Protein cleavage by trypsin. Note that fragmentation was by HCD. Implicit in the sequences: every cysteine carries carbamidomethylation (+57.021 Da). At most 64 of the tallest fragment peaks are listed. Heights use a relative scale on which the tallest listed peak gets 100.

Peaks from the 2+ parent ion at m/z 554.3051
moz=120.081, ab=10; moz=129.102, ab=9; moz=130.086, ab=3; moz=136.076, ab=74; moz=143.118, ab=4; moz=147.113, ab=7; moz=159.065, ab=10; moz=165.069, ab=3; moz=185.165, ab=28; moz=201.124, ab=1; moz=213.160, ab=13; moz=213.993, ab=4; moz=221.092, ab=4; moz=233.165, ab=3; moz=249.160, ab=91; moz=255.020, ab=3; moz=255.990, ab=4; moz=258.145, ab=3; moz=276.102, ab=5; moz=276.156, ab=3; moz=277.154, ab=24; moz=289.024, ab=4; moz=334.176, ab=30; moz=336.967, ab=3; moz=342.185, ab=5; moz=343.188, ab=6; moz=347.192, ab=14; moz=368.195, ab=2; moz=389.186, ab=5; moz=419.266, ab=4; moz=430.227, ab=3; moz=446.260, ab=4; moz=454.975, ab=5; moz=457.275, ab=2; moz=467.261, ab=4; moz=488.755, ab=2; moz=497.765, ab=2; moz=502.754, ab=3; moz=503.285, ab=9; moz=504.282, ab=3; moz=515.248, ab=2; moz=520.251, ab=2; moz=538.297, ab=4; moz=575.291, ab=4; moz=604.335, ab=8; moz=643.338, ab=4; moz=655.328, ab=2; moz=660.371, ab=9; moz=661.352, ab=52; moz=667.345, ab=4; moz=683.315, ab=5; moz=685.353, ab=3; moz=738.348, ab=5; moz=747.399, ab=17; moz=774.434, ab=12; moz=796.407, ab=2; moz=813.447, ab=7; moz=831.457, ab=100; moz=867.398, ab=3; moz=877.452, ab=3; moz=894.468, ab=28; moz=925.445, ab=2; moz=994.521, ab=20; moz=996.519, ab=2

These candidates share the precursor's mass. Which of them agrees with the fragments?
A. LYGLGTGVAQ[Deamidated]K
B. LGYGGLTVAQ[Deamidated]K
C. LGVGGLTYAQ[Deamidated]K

(A)
Matched b and y fragment ions: 14 for A, 8 for B and 5 for C.

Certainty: 99%
Assignments: {"129.102": "y1-18", "130.086": "y1-17", "136.076": "imm(Y)", "147.113": "y1", "221.092": "int YG", "249.160": "a2", "258.145": "y2-18", "276.156": "y2", "277.154": "b2", "334.176": "b3", "347.192": "y3", "446.260": "y4", "488.755": "y10-18^2", "497.765": "y10^2", "503.285": "y5", "504.282": "b5", "604.335": "y6", "643.338": "y7-18", "661.352": "y7", "774.434": "y8", "813.447": "y9-18", "831.457": "y9", "994.521": "y10"}